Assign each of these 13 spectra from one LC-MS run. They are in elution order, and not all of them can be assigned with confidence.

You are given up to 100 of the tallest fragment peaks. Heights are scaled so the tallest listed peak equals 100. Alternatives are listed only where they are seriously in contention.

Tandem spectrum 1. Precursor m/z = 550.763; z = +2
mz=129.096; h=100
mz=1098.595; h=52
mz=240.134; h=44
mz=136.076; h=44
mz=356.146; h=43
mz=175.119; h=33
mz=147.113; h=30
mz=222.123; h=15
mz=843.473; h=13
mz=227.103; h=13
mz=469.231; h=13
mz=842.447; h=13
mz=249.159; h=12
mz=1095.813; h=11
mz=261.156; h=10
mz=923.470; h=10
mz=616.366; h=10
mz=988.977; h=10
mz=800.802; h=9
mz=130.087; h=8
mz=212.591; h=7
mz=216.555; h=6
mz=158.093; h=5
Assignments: none made
Putative peptide: no peptide assigned

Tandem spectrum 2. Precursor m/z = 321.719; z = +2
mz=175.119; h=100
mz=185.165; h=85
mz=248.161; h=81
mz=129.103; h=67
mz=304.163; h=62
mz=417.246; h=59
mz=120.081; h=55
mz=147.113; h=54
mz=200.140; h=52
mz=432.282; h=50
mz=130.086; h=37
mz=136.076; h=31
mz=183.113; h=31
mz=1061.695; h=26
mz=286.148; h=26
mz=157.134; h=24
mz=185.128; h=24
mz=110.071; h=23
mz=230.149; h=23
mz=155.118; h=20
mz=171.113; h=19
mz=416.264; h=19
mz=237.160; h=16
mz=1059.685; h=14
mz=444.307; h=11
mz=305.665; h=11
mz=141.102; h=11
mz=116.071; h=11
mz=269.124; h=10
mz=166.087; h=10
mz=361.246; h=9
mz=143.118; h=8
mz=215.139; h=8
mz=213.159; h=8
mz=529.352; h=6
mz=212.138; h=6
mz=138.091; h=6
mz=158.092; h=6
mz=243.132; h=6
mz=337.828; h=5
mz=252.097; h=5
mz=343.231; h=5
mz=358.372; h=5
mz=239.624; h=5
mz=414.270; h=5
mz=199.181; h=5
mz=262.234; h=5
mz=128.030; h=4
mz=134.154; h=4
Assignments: none made
Putative peptide: unidentified

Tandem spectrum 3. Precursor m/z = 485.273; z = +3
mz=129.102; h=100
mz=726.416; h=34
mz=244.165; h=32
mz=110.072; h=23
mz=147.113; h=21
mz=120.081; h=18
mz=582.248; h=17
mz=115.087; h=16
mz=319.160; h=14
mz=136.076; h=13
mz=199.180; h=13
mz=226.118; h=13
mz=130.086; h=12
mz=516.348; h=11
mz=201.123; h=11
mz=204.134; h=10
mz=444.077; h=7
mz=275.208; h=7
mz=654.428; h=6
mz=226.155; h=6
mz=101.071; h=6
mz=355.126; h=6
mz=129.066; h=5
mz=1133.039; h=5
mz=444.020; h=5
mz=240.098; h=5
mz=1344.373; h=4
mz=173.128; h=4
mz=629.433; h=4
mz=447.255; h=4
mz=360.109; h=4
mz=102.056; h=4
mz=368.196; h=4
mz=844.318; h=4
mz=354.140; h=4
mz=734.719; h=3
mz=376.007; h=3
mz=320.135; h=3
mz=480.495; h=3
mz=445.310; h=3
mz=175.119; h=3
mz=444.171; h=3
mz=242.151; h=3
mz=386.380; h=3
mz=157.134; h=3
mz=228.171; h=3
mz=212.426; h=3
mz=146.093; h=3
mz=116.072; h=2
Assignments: y1-H2O at 129.102 | y1 at 147.113 | b5-H2O at 582.248 | y1-NH3 at 130.086 | y5 at 516.348 | y2 at 275.208 | a1 at 101.071 | b3-NH3 at 355.126 | b2-NH3 at 240.098 | y6 at 629.433 | b3-H2O at 354.140 | y4 at 445.310
Putative peptide: QQDIDPQIAGIKK
Confidence in the match: highly likely

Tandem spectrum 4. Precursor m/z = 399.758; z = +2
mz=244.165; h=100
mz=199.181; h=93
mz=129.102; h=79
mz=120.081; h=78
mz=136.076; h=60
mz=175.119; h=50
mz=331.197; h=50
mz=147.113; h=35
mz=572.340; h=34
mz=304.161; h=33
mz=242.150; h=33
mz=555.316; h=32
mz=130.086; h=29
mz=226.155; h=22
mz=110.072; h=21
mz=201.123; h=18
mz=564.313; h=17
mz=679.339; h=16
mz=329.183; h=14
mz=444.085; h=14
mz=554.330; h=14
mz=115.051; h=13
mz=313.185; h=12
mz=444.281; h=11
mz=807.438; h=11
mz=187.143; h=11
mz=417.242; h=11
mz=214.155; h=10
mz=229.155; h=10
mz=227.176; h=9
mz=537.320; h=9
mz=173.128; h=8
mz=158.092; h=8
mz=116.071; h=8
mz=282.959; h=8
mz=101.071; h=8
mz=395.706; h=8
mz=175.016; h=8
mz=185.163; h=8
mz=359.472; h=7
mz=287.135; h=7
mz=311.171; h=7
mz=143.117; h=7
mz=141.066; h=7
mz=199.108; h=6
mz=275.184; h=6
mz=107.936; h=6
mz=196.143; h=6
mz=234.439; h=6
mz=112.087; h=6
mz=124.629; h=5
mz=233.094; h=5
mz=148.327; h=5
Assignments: y2 at 244.165 | a2 at 199.181 | y1-H2O at 129.102 | y3 at 331.197 | y1 at 147.113 | y5 at 572.340 | y5-NH3 at 555.316 | y1-NH3 at 130.086 | y2-H2O at 226.155 | QLS internal at 329.183 | y5-H2O at 554.330 | y3-H2O at 313.185 | y4 at 444.281 | b2 at 227.176 | Q immonium at 101.071 | QLS-H2O internal at 311.171
Putative peptide: LIQLSPK
Confidence in the match: highly likely
Further peaks fit a co-eluting peptide: GGNYKDFIER [z=3] - b2 at 115.051 | y1 at 175.119 | y2 at 304.161 | y3 at 417.242 | y4 at 564.313 | y5 at 679.339 | y6 at 807.438

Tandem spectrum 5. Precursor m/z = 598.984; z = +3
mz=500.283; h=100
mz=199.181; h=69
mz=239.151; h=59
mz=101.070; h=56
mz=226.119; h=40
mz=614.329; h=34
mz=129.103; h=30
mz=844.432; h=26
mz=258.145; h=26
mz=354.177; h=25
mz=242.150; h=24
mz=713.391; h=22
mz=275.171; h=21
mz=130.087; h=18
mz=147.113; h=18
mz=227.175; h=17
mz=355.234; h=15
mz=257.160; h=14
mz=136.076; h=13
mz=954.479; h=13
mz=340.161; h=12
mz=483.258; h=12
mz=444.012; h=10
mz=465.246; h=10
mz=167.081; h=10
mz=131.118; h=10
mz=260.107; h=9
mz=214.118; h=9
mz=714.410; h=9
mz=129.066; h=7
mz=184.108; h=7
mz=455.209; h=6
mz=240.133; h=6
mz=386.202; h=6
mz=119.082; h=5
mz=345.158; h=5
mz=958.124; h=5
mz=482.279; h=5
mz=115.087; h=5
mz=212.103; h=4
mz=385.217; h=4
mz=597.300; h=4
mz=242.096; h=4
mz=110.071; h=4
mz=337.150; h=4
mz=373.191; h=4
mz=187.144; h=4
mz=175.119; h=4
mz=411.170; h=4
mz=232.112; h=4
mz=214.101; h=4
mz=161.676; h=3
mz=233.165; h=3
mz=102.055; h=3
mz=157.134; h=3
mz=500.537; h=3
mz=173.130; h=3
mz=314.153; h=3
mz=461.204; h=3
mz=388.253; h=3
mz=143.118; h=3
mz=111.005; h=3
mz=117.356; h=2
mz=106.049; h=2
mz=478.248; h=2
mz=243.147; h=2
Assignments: none made
Putative peptide: not identified
Several fragments fit a peptide of similar m/z: ILQMVNPQQK [z=2] - y1 at 147.113 | b2 at 227.175 | y2 at 275.171 | b3 at 355.234 | y4 at 500.283 | y5 at 614.329 | y6 at 713.391 | y7 at 844.432

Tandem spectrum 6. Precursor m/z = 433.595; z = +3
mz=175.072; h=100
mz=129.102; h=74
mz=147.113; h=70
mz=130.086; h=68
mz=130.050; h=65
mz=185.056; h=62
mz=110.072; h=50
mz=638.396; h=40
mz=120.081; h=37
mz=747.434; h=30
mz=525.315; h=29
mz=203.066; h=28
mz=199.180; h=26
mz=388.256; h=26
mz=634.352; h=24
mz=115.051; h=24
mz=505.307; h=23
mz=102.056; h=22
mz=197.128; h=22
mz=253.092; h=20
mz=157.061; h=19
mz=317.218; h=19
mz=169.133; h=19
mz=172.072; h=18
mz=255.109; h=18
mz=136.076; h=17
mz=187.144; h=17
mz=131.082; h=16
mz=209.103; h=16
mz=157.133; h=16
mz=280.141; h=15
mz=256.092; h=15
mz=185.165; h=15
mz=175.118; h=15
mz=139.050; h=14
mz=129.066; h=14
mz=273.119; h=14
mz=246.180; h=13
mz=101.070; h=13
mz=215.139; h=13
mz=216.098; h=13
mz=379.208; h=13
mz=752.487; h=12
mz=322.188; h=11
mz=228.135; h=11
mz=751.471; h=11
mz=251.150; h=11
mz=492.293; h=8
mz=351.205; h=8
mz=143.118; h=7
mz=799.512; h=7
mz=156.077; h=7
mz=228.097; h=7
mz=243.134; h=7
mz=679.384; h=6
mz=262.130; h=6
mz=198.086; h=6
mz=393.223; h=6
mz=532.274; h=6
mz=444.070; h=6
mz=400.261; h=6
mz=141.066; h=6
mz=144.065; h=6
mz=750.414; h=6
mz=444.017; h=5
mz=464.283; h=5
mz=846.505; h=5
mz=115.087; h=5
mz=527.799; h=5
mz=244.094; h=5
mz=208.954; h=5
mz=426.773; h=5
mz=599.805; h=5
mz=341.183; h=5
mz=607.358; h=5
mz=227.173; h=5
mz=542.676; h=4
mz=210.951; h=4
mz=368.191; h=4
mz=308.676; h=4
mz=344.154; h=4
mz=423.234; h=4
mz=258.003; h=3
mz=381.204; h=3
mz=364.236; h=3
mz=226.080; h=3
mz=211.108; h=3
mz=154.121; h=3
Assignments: y6 at 747.434 | a2 at 199.180 | y5 at 634.352 | y4 at 505.307 | E immonium at 102.056 | y1 at 175.118 | y7 at 846.505 | y9-H2O++ at 527.799 | b2 at 227.173 | y5-H2O++ at 308.676
Putative peptide: LLEPVIETTKR
Confidence in the match: more likely than not
Further peaks fit a co-eluting peptide: DSAGNTLLHAAVK [z=3] - y1 at 147.113 | b2 at 203.066 | y2 at 246.180 | y3 at 317.218 | y4 at 388.256 | y5 at 525.315 | y6 at 638.396

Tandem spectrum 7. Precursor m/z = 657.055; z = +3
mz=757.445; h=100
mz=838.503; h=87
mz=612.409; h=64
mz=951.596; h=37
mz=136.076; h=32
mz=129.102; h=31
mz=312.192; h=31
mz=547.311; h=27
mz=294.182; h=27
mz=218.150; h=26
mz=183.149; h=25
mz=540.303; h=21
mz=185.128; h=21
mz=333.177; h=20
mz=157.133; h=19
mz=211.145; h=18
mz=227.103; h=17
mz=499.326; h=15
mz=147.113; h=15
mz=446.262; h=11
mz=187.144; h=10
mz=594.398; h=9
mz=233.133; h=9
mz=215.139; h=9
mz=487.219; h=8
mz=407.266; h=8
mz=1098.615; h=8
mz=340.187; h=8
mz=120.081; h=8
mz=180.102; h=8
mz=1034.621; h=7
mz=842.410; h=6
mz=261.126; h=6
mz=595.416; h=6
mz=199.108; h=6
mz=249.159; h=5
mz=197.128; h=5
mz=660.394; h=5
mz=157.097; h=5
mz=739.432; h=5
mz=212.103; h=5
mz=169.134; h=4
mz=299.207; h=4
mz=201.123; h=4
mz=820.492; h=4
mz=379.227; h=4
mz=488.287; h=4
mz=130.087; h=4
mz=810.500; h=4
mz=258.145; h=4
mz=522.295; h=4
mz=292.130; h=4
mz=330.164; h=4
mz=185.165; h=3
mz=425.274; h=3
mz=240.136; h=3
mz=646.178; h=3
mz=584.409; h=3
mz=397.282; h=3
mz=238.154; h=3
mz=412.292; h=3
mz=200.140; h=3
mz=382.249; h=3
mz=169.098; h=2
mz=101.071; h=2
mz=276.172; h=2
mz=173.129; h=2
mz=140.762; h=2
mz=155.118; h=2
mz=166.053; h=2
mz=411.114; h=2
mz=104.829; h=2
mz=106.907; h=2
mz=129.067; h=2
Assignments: none made
Putative peptide: unassigned
Several fragments fit a peptide of similar m/z: KGITVLPEIM(+15.99)IPLTIDAK [z=3] - y1 at 147.113 | y2 at 218.150 | b3 at 299.207 | y3 at 333.177 | y4 at 446.262 | b5 at 499.326 | y5 at 547.311 | b6 at 612.409 | y6 at 660.394 | y7 at 757.445 | b8 at 838.503

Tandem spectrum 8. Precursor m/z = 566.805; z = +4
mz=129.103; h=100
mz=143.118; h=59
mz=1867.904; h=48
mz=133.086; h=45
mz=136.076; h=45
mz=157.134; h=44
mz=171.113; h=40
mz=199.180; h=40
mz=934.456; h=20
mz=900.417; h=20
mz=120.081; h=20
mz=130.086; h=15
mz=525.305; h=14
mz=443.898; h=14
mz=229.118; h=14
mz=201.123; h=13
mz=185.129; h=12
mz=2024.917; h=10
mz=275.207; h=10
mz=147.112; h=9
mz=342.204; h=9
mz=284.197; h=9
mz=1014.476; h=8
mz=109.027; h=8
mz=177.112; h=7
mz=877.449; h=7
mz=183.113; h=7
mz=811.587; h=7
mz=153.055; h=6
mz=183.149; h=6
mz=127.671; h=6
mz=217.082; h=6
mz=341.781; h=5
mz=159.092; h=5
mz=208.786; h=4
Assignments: y1-H2O at 129.103 | a2 at 143.118 | y15 at 1867.904 | Y immonium at 136.076 | b2 at 171.113 | y15++ at 934.456 | y1-NH3 at 130.086 | y4 at 525.305 | y2 at 275.207 | y1 at 147.112 | LID internal at 342.204 | b3 at 284.197 | W immonium at 159.092
Putative peptide: VALIDIVRDWDNSLESYKK
Confidence in the match: highly likely

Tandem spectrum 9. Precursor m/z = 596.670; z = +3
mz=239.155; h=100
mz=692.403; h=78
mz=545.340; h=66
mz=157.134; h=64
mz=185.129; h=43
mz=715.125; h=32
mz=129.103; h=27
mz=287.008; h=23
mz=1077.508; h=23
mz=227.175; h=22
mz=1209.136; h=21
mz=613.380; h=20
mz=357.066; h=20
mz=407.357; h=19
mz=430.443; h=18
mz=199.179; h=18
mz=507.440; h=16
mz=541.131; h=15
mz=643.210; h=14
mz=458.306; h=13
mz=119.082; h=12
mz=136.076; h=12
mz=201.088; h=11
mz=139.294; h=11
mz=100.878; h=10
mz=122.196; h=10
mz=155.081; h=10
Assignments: y6 at 692.403 | y5 at 545.340 | a2 at 157.134 | b2 at 185.129 | y4 at 458.306
Putative peptide: AILIAEEENIFSGIIR
Confidence in the match: highly likely

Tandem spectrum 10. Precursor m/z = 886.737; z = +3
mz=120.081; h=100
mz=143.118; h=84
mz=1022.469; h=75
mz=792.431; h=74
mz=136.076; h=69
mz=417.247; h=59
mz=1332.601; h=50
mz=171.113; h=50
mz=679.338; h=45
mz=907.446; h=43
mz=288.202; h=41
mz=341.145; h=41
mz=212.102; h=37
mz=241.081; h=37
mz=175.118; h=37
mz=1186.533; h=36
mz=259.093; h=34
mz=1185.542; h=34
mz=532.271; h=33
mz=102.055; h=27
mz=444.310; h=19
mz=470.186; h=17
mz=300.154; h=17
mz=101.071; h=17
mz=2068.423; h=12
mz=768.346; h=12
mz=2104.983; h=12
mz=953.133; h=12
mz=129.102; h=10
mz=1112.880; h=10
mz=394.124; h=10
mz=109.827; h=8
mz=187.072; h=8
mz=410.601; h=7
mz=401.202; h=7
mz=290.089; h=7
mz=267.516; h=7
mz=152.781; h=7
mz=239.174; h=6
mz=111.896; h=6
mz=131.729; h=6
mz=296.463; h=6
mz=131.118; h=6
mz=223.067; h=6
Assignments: none made
Putative peptide: no confident match
Several fragments fit a peptide of similar m/z: GIEEEPNEEGLQFYDDLFDELR [z=3] - b2 at 171.113 | y1 at 175.118 | y2 at 288.202 | b3 at 300.154 | y3 at 417.247 | y4 at 532.271 | y5 at 679.338 | y7 at 907.446 | y9 at 1185.542

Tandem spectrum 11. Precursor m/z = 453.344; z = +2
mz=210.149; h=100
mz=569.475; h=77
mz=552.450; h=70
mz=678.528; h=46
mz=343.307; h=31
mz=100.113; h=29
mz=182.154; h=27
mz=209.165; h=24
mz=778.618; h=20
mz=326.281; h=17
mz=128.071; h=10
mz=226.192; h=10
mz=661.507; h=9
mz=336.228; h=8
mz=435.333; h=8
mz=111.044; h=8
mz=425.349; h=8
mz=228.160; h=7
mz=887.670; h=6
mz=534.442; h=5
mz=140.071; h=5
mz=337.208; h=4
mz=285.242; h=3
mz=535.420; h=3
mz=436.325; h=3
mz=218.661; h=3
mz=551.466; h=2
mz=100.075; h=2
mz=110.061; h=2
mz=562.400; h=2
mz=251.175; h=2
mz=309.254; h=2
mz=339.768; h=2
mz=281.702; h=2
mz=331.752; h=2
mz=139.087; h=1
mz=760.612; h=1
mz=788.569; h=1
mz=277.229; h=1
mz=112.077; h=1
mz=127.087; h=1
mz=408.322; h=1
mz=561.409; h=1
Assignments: none made
Putative peptide: unassigned

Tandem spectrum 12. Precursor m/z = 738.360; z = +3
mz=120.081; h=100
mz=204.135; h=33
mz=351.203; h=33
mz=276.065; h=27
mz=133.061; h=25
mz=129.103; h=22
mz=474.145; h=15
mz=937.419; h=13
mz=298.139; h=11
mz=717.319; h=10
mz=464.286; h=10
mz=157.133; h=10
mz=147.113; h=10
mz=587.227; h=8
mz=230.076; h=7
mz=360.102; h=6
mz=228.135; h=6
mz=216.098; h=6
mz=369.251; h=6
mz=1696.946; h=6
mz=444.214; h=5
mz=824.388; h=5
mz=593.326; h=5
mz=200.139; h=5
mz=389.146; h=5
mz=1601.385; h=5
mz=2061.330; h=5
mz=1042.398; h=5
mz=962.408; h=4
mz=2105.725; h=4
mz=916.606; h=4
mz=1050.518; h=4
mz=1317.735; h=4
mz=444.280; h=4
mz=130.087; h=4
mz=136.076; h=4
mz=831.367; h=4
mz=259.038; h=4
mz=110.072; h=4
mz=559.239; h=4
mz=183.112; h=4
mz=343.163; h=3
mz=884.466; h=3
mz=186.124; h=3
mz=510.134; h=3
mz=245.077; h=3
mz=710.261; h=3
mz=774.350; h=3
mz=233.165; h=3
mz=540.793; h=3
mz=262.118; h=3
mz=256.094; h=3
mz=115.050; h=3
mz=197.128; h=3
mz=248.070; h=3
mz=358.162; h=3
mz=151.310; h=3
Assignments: none made
Putative peptide: unidentified
Several fragments fit a peptide of similar m/z: DC(+57.02)ITNIGGFLALNDDELFGK [z=3] - y1 at 147.113 | y2 at 204.135 | b2 at 276.065 | y3 at 351.203 | b3 at 389.146 | y4 at 464.286 | y5 at 593.326 | b6 at 717.319 | b7 at 774.350 | b8 at 831.367

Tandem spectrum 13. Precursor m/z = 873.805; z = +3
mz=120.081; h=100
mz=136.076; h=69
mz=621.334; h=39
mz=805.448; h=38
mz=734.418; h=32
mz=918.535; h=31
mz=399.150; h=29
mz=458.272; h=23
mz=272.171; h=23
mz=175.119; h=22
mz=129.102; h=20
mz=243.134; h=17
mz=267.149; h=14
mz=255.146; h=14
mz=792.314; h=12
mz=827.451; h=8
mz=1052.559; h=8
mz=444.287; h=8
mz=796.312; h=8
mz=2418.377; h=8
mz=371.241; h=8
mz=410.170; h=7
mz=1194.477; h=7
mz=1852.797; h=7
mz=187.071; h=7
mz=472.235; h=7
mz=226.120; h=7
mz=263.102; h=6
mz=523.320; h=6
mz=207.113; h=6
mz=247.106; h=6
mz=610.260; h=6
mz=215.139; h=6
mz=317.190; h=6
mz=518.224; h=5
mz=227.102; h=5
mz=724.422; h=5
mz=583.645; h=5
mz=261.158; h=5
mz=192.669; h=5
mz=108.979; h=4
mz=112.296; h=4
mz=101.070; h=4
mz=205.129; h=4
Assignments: none made
Putative peptide: none found
Several fragments fit a peptide of similar m/z: FFDAEGEPEGDFYTVLALYSVPR [z=3] - y1 at 175.119 | y2 at 272.171 | y3 at 371.241 | b3 at 410.170 | y4 at 458.272 | y5 at 621.334 | y6 at 734.418 | b7 at 796.312 | y8 at 918.535

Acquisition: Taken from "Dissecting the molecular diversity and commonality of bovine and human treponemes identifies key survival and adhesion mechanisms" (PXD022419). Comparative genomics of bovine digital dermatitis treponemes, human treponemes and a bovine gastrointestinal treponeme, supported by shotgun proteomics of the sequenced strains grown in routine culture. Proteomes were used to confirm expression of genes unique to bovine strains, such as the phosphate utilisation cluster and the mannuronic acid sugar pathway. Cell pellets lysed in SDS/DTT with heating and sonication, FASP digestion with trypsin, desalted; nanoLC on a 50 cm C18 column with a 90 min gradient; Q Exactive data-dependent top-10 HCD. The sample: material: cell pellet. The protease here was trypsin. Which instrument? Q Exactive.